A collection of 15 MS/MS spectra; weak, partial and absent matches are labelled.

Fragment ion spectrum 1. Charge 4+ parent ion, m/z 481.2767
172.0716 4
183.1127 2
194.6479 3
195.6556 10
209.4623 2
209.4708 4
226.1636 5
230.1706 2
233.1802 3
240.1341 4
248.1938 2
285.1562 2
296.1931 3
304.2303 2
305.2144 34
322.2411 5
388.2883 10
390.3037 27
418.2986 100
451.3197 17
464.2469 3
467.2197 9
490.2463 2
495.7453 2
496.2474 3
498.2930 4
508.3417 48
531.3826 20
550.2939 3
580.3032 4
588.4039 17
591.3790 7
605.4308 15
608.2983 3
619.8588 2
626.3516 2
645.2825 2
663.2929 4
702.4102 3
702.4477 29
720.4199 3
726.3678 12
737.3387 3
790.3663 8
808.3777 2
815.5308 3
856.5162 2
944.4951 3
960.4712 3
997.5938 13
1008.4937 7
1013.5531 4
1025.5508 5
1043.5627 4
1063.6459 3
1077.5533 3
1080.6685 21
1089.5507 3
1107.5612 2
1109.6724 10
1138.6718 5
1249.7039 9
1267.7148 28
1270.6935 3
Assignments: 451.32 [y1 +K(tmtpro)], 226.16 [y1 2+], 508.34 [y2 +G], 808.38 [y4 +E(al)M(ox)], 1008.49 [y6 +SL], 1107.56 [y7 +V], 418.30 [b1 +(tmtpro)-I], 531.38 [b2 +L], 588.40 [b3 +G], 702.45 [b4 +N], 815.53 [b5 +L], 1267.71 [b9], 591.38 [y3-CH4SO], 790.37 [y4-H2O], 944.50 [y6-CH4SO], 495.75 [y6-H2O 2+], 1043.56 [y7-CH4SO], 1089.55 [y7-H2O], 1270.69 [y9-CH4SO], 1249.70 [b9-H2O], 390.30 [a1], 172.07 [internal GN], 285.16 [internal LGN], 305.21 [whole tag]
Call: (tmtpro)-ILGNLVSLEM(ox)GK(tmtpro) and an aluminium ion in place of three protons (+23.958 Da), position not fixed by the fragments (very likely)

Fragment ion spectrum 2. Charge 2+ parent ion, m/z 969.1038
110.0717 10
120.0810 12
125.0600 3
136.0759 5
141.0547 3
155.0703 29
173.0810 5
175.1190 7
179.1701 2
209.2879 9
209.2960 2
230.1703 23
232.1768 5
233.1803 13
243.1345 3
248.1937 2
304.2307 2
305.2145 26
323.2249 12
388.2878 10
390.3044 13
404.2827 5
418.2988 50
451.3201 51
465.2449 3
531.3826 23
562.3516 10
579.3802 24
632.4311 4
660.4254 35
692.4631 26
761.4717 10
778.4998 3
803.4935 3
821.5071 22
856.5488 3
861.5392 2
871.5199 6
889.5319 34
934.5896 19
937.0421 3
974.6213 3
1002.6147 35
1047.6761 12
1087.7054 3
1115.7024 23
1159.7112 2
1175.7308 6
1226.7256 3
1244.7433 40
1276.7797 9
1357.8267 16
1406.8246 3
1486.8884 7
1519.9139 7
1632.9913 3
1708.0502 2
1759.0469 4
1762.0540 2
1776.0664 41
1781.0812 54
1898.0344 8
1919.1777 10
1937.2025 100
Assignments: 451.32 [y1 +K(tmtpro)], 579.38 [y2 +Q], 692.46 [y3 +I], 821.51 [y4 +E], 934.59 [y5 +L], 1047.68 [y6 +L], 1175.73 [y7 +Q], 1276.78 [y8 +T], 418.30 [b1 +(tmtpro)-L], 531.38 [b2 +L], 660.43 [b3 +E], 761.47 [b4 +T], 889.53 [b5 +Q], 1002.61 [b6 +L], 1115.70 [b7 +L], 1244.74 [b8 +E], 1357.83 [b9 +I], 562.35 [y2-NH3], 803.49 [y4-H2O], 871.52 [b5-H2O], 1226.73 [b8-H2O], 390.30 [a1], 632.43 [a3], 861.54 [a5], 974.62 [a6], 1087.71 [a7], 243.13 [internal LE], 305.21 [whole tag]
Call: (tmtpro)-LLETQLLEIQK(tmtpro) isolated at M+1 (near certain)

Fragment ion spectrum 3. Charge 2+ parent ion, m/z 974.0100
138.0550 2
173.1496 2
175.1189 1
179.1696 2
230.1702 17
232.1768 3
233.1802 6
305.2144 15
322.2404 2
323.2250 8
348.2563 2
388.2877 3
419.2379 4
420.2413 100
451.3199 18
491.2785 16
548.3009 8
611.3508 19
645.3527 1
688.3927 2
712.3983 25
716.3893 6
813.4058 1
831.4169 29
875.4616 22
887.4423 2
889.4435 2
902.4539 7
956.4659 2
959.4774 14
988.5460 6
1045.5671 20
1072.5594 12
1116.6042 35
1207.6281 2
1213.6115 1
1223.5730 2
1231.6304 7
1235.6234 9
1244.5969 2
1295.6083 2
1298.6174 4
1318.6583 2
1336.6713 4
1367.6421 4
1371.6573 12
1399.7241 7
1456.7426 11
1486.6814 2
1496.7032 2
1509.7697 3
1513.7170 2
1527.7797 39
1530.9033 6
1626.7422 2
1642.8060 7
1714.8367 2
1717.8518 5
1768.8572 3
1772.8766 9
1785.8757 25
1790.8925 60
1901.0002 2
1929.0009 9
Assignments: 451.32 [y1 +K(tmtpro)], 611.35 [y2 +C(cam)], 712.40 [y3 +T], 875.46 [y4 +Y], 988.55 [y5 +L], 1045.57 [y6 +G], 1116.60 [y7 +A], 1231.63 [y8 +D], 1399.72 [y10 +PA], 1456.74 [y11 +G], 1527.78 [y12 +A], 420.24 [b1 +(tmtpro)-N(deam)], 491.28 [b2 +A], 548.30 [b3 +G], 645.35 [b4 +P], 716.39 [b5 +A], 831.42 [b6 +D], 902.45 [b7 +A], 959.48 [b8 +G], 1072.56 [b9 +L], 1235.62 [b10 +Y], 1336.67 [b11 +T], 1496.70 [b12 +C(cam)], 1213.61 [y8-H2O], 1509.77 [y12-H2O], 813.41 [b6-H2O], 1318.66 [b11-H2O], 688.39 [a5], 1207.63 [a10], 305.21 [whole tag]
Call: (tmtpro)-N(deam)AGPADAGLYTC(cam)K(tmtpro) (near certain)

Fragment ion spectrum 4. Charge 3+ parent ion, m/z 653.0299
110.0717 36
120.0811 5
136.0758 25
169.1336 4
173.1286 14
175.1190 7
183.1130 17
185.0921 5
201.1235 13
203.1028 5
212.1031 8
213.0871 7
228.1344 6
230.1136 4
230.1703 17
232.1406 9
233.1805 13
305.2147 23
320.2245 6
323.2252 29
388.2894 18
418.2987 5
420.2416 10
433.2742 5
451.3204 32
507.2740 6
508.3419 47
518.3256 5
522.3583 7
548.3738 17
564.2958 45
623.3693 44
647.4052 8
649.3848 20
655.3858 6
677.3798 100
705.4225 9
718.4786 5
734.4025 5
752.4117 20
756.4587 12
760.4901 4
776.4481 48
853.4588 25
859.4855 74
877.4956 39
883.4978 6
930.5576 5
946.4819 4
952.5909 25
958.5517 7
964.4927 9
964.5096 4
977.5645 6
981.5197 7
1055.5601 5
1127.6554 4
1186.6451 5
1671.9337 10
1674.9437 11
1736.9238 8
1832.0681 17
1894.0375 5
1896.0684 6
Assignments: 451.32 [y1 +K(tmtpro)], 508.34 [y2 +G], 623.37 [y3 +N(deam)], 752.41 [y4 +E], 853.46 [y5 +T], 981.52 [y6 +Q], 420.24 [b1 +(tmtpro)-D], 507.27 [b2 +S], 564.30 [b3 +G], 677.38 [b4 +I], 776.45 [b5 +V], 877.50 [b6 +T], 734.40 [y4-H2O], 964.49 [y6-NH3], 859.49 [b6-H2O], 958.55 [b7-H2O], 649.38 [a4], 173.13 [internal VT-CO], 183.11 [internal VT-H2O], 201.12 [internal VT], 212.10 [internal QT-H2O], 228.13 [internal VQ], 230.11 [internal QT], 305.21 [whole tag]
Call: (tmtpro)-DSGIVTVQTEN(deam)GK(tmtpro) (near certain)

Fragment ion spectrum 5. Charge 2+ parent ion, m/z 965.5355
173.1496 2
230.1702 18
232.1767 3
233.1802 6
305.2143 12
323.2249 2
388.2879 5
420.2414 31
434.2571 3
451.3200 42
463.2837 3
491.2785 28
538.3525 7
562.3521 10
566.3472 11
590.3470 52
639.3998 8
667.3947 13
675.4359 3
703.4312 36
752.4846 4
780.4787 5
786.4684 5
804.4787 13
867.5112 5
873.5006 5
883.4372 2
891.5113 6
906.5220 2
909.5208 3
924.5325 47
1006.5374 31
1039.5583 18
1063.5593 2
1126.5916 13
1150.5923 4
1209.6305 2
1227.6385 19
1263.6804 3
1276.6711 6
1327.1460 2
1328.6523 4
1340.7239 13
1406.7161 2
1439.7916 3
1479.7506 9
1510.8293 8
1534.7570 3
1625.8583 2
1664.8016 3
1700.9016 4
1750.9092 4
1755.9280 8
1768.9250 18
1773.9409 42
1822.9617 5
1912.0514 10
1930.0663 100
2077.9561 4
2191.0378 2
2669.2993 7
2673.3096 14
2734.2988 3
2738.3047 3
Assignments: 451.32 [y1 +K(tmtpro)], 566.35 [y2 +D], 667.39 [y3 +T], 780.48 [y4 +L], 867.51 [y5 +S], 924.53 [y6 +G], 1039.56 [y7 +N(deam)], 1126.59 [y8 +S], 1227.64 [y9 +T], 1340.72 [y10 +I], 1439.79 [y11 +V], 1510.83 [y12 +A], 420.24 [b1 +(tmtpro)-D], 491.28 [b2 +A], 590.35 [b3 +V], 703.43 [b4 +I], 804.48 [b5 +T], 891.51 [b6 +S], 1006.54 [b7 +N(deam)], 1063.56 [b8 +G], 1150.59 [b9 +S], 1263.68 [b10 +L], 1479.75 [b12 +TD], 906.52 [y6-H2O], 1209.63 [y9-H2O], 786.47 [b5-H2O], 873.50 [b6-H2O], 463.28 [a2], 562.35 [a3], 675.44 [a4], 1930.07 [precursor], 305.21 [whole tag]
Call: (tmtpro)-DAVITSN(deam)GSLTDK(tmtpro) (near certain)

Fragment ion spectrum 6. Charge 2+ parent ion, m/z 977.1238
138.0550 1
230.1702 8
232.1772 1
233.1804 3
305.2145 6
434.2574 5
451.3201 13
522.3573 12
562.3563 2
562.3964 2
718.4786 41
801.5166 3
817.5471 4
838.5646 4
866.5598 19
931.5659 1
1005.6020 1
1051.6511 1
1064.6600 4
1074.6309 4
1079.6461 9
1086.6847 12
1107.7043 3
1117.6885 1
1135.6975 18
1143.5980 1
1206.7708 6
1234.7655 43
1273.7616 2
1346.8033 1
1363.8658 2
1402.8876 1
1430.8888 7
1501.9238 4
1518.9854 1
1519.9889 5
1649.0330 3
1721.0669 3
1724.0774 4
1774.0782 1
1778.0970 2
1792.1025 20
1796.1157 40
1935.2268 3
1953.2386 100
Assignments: 451.32 [y1 +K(tmtpro)], 522.36 [y2 +A], 718.48 [y4 +PV], 817.55 [y5 +V], 1086.68 [y8 +PTA], 1518.99 [y9 +K(tmtpro)], 434.26 [b1 +(tmtpro)-E], 866.56 [b2 +K(tmtpro)], 1064.66 [b4 +PT], 1135.70 [b5 +A], 1234.77 [b6 +V], 1430.89 [b8 +PV], 1501.92 [b9 +A], 1117.69 [b5-H2O], 838.56 [a2], 1107.70 [a5], 1206.77 [a6], 1402.89 [a8], 305.21 [whole tag], 1519.99 [y9 isotope]
Call: (tmtpro)-EK(tmtpro)PTAVPVAK(tmtpro) isolated at M+1 (near certain)

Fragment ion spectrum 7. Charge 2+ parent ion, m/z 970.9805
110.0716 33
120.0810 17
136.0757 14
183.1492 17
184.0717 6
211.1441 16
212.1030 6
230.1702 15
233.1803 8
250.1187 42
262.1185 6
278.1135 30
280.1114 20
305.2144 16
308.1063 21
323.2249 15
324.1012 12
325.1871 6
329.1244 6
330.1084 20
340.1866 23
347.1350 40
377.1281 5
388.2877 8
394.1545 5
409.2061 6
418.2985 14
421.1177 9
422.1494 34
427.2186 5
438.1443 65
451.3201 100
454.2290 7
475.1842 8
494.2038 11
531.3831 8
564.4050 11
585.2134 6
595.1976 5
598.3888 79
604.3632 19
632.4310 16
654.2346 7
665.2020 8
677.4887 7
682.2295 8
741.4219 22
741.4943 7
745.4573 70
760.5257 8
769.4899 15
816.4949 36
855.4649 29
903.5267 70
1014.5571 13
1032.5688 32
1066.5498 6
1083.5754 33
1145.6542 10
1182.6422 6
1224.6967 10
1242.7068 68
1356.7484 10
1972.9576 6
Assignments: 451.32 [y1 +K(tmtpro)], 598.39 [y2 +F], 745.46 [y3 +F], 816.49 [y4 +A], 903.53 [y5 +S], 1032.57 [y6 +E], 1145.65 [y7 +L], 1242.71 [y8 +P], 1356.75 [y9 +N], 278.11 [b2 +NY], 438.14 [b3 +C(cam)], 585.21 [b4 +F], 1014.56 [y6-H2O], 1224.70 [y8-H2O], 421.12 [b3-NH3], 682.23 [b5-NH3], 250.12 [a2], 183.15 [internal PL-CO], 211.14 [internal PL], 212.10 [internal NP], 262.12 [internal FN], 280.11 [internal C(cam)F-CO], 308.11 [internal C(cam)F], 324.10 [internal YC(cam)], 325.19 [internal NPL], 340.19 [internal PLE], 422.15 [internal C(cam)FN], 427.22 [internal PLES], 454.23 [internal NPLE], 120.08 [imm F], 136.08 [imm Y], 305.21 [whole tag]
Call: NYC(cam)FNPLESAFFK(tmtpro) (near certain)

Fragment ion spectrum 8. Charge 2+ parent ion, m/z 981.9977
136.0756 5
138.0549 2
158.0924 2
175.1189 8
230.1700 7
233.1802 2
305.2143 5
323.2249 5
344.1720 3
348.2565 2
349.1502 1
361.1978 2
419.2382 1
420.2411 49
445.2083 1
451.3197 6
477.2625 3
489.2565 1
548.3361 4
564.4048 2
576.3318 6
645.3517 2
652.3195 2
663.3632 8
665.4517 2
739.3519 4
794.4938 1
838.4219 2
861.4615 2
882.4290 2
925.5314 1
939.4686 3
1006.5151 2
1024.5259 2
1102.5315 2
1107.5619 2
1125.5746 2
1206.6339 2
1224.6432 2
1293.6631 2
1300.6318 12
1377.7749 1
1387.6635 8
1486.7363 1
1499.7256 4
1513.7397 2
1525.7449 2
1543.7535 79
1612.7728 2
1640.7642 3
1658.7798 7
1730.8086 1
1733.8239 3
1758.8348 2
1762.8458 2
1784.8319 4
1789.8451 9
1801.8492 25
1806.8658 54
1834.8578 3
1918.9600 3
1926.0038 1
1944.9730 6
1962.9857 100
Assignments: 175.12 [y1 +R], 361.20 [y2 +W], 489.26 [y3 +Q], 652.32 [y4 +Y], 739.35 [y5 +S], 838.42 [y6 +V], 939.47 [y7 +T], 1102.53 [y8 +Y], 1300.63 [y10 +PT], 1387.66 [y11 +S], 1486.74 [y12 +V], 1543.75 [y13 +G], 420.24 [b1 +(tmtpro)-N(deam)], 477.26 [b2 +G], 576.33 [b3 +V], 663.36 [b4 +S], 861.46 [b6 +PT], 1024.53 [b7 +Y], 1125.57 [b8 +T], 1224.64 [b9 +V], 158.09 [y1-NH3], 344.17 [y2-NH3], 1525.74 [y13-H2O], 645.35 [b4-H2O], 1006.52 [b7-H2O], 1107.56 [b8-H2O], 1206.63 [b9-H2O], 1293.66 [b10-H2O], 548.34 [a3], 1962.99 [precursor], 136.08 [imm Y], 305.21 [whole tag]
Call: (tmtpro)-N(deam)GVSPTYTVSYQWR (near certain)

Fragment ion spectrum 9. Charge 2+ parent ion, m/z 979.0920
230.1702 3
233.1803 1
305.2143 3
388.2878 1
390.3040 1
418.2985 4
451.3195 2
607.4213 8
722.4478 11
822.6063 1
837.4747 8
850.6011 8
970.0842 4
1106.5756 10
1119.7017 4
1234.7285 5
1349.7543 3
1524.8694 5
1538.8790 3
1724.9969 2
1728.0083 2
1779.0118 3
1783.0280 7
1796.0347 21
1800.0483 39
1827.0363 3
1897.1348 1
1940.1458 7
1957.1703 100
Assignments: 451.32 [y1 +K(tmtpro)], 607.42 [y2 +R], 722.45 [y3 +D], 837.47 [y4 +D], 1106.58 [y7 +PGD], 1538.88 [y8 +K(tmtpro)], 418.30 [b1 +(tmtpro)-I], 850.60 [b2 +K(tmtpro)], 1119.70 [b5 +PGD], 1234.73 [b6 +D], 1349.75 [b7 +D], 390.30 [a1], 822.61 [a2], 970.08 [precursor-NH3 2+], 305.21 [whole tag]
Call: (tmtpro)-IK(tmtpro)PGDDDRK(tmtpro) isolated at M+1 (near certain)

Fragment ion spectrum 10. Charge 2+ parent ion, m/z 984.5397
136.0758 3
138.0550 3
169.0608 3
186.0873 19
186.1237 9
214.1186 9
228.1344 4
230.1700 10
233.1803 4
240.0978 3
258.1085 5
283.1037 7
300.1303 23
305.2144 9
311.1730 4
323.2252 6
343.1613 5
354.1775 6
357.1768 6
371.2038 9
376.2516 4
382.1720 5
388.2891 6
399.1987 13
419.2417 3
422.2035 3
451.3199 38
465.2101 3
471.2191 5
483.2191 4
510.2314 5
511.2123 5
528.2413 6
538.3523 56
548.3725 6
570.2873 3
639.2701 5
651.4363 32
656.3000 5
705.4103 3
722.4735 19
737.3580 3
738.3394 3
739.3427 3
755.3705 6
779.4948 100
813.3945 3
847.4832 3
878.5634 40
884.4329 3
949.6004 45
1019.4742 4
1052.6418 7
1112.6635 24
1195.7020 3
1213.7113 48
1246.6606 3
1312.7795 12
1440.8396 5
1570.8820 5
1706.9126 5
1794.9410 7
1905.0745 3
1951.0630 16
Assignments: 451.32 [y1 +K(tmtpro)], 538.35 [y2 +S], 651.44 [y3 +L], 722.47 [y4 +A], 779.49 [y5 +G], 878.56 [y6 +V], 949.60 [y7 +A], 1112.66 [y8 +Y], 1213.71 [y9 +T], 1312.78 [y10 +V], 1440.84 [y11 +Q], 186.09 [b2 +GQ], 300.13 [b3 +N], 399.20 [b4 +V], 528.24 [b5 +E], 656.30 [b6 +Q], 755.37 [b7 +V], 1019.47 [b9 +TY], 1195.70 [y9-H2O], 169.06 [b2-NH3], 283.10 [b3-NH3], 382.17 [b4-NH3], 510.23 [b5-H2O], 511.21 [b5-NH3], 639.27 [b6-NH3], 737.36 [b7-H2O], 738.34 [b7-NH3], 371.20 [a4], 186.12 [internal NV-CO], 214.12 [internal NV], 228.13 [internal QV], 240.10 [internal EQ-H2O], 258.11 [internal EQ], 343.16 [internal NVE], 357.18 [internal VEQ], 471.22 [internal QNVE], 136.08 [imm Y], 305.21 [whole tag]
Call: GQNVEQVTYAVGALSK(tmtpro) (near certain)

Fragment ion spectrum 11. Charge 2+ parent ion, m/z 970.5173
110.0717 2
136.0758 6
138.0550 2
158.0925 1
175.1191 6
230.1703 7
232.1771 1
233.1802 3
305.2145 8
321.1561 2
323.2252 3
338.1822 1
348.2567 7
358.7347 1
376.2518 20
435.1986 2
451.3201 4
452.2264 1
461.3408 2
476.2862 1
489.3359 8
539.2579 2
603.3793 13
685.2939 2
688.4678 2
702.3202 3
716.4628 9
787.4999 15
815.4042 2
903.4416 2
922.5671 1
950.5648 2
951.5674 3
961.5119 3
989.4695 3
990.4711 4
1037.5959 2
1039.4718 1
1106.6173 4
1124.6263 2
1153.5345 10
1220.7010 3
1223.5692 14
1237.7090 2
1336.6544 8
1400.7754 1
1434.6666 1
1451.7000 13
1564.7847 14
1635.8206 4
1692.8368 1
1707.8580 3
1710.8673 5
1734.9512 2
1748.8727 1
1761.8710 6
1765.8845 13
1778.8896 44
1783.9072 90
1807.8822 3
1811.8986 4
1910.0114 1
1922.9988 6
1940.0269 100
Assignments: 175.12 [y1 +R], 338.18 [y2 +Y], 452.23 [y3 +N], 539.26 [y4 +S], 702.32 [y5 +Y], 815.40 [y6 +I], 989.47 [y8 +SS], 1223.57 [y10 +AY], 1336.65 [y11 +L], 376.25 [b1 +(tmtpro)-A], 489.34 [b2 +L], 603.38 [b3 +N], 716.46 [b4 +L], 787.50 [b5 +A], 950.56 [b6 +Y], 1037.60 [b7 +S], 1124.63 [b8 +S], 1237.71 [b9 +I], 1400.78 [b10 +Y], 158.09 [y1-NH3], 321.16 [y2-NH3], 435.20 [y3-NH3], 685.29 [y5-NH3], 1106.62 [b8-H2O], 348.26 [a1], 461.34 [a2], 688.47 [a4], 922.57 [a6], 961.51 [precursor-NH3 2+], 136.08 [imm Y], 305.21 [whole tag], 951.57 [b6 isotope], 990.47 [y8 isotope]
Call: (tmtpro)-ALNLAYSSIYSNYR isolated at M+1 (near certain)

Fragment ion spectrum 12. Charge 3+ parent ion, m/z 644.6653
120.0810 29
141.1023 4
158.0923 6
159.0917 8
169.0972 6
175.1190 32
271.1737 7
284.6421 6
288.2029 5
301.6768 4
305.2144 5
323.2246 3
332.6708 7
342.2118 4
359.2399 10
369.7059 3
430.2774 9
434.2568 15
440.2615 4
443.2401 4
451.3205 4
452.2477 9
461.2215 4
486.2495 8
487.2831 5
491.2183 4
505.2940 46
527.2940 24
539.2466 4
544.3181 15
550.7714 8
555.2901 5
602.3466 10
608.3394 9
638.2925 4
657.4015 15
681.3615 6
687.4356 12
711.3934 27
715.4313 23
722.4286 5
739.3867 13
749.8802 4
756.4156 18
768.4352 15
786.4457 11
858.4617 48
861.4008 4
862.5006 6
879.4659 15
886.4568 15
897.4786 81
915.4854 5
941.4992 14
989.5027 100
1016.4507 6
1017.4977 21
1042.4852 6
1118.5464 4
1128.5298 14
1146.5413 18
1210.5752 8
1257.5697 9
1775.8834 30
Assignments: none made
Call: unknown

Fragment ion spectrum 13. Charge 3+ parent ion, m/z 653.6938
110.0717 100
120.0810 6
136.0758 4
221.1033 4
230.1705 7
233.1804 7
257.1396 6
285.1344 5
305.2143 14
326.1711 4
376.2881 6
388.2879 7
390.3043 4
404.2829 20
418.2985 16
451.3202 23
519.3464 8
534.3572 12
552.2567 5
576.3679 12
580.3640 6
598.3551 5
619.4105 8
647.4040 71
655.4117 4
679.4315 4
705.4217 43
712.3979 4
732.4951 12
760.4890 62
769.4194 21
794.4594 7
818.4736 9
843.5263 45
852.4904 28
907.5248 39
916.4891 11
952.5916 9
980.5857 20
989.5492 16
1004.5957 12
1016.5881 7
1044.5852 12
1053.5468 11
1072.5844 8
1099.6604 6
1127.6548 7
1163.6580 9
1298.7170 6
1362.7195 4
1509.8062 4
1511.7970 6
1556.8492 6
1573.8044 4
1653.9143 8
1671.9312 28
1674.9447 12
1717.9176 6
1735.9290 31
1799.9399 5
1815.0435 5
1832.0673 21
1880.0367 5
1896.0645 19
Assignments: 451.32 [y1 +K(tmtpro)], 598.36 [y2 +M(ox)], 712.40 [y3 +N], 769.42 [y4 +G], 916.49 [y5 +F], 1053.55 [y6 +H], 418.30 [b1 +(tmtpro)-I], 534.36 [y2-CH4SO], 705.42 [y4-CH4SO], 852.49 [y5-CH4SO], 989.55 [y6-CH4SO], 390.30 [a1], 110.07 [imm H], 120.08 [imm F], 305.21 [whole tag]
Call: (tmtpro)-IVGSIMHFGNM(ox)K(tmtpro) isolated at M+1 (likely)

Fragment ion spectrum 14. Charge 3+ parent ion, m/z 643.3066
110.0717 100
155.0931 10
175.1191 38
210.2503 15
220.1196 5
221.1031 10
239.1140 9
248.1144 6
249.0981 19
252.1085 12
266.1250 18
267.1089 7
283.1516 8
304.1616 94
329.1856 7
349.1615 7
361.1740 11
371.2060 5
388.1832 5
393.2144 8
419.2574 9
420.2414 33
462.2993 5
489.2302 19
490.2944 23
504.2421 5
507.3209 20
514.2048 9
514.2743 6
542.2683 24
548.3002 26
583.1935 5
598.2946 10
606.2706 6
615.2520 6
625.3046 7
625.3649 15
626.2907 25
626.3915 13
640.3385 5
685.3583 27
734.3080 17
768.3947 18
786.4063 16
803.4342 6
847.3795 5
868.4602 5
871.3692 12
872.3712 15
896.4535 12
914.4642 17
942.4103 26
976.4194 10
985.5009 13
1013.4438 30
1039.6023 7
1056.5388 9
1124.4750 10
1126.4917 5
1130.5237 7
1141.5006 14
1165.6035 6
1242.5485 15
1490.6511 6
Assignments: 175.12 [y1 +R], 304.16 [y2 +E], 734.31 [y5 +EWD], 871.37 [y6 +H], 942.41 [y7 +A], 1013.44 [y8 +A], 1141.50 [y9 +Q], 1242.55 [y10 +T], 420.24 [b1 +(tmtpro)-D], 548.30 [b2 +Q], 685.36 [b3 +H], 786.41 [b4 +T], 914.46 [b5 +Q], 985.50 [b6 +A], 1056.54 [b7 +A], 1124.48 [y9-NH3], 1490.65 [y12-NH3], 768.39 [b4-H2O], 896.45 [b5-H2O], 221.10 [internal HT-H2O], 239.11 [internal HT], 249.10 [internal HE-H2O], 266.13 [internal QH], 267.11 [internal HE], 110.07 [imm H], 872.37 [y6 isotope]
Call: (tmtpro)-DQHTQAAHEWDER isolated at M+1 (near certain)

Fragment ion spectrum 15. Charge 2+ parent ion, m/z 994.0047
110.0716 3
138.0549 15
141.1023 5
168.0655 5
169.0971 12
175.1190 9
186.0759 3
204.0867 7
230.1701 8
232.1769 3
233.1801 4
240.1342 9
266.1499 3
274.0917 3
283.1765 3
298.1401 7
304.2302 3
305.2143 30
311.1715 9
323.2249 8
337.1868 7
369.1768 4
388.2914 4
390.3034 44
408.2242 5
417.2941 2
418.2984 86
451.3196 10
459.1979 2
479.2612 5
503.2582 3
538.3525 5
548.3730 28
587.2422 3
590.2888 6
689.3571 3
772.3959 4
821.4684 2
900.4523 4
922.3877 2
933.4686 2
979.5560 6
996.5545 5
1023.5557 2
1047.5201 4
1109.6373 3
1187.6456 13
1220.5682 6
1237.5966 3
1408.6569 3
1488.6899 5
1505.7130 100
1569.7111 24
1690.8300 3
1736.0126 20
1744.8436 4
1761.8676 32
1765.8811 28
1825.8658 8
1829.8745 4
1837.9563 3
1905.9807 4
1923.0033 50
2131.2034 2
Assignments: 175.12 [y1 +R], 503.26 [y4 +AQE], 590.29 [y5 +S], 689.36 [y6 +V], 1569.71 [y13], 418.30 [b1 +(tmtpro)-I], 1023.56 [b6], 772.40 [y7-CH4SO], 900.45 [y8-CH4SO], 1047.52 [y9-CH4SO], 1237.60 [y10-CH4SO], 1408.66 [y12-CH4SO], 1505.71 [y13-CH4SO], 390.30 [a1], 459.20 [internal PGNW(kyn)], 305.21 [whole tag]
Call: (tmtpro)-IPGNW(kyn)FQM(ox)VSAQER (long shot)

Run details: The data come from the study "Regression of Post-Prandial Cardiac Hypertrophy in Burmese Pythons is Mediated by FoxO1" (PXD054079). The sample was taken from Python bivittatus. Proteolysis: trypsin. Measurements were performed with Q Exactive HF-X as the instrument. Charge deconvolution was applied to those fragments whose charge was readable.